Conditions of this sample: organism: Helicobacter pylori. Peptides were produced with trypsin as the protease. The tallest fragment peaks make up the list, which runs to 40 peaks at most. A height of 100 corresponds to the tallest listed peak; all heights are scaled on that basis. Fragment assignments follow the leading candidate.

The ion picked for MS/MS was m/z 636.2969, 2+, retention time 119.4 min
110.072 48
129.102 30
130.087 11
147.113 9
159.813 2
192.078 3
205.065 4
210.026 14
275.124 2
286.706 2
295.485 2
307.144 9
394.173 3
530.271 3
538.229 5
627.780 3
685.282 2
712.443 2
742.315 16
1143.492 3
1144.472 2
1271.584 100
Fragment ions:
147.113  y1 +K
307.144  y2 +C[Carbamidomethyl]
394.173  y3 +S
538.229  y5 +SG
742.315  y7 +GF
1143.492  y11
530.271  b5
129.102  y1-H2O
130.087  y1-NH3
627.780  precursor-NH3(2+)
1271.584  precursor
Candidates, best first:
1) KGC[Carbamidomethyl]ALGFSGSC[Carbamidomethyl]K, probability 99%
Matched intensity: 70%; Cleavages seen: 6 of 11; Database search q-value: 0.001; Neutral mass: 1270.579 Da; Stretches of unproven order: G2-L5, G6-F7, S8-G9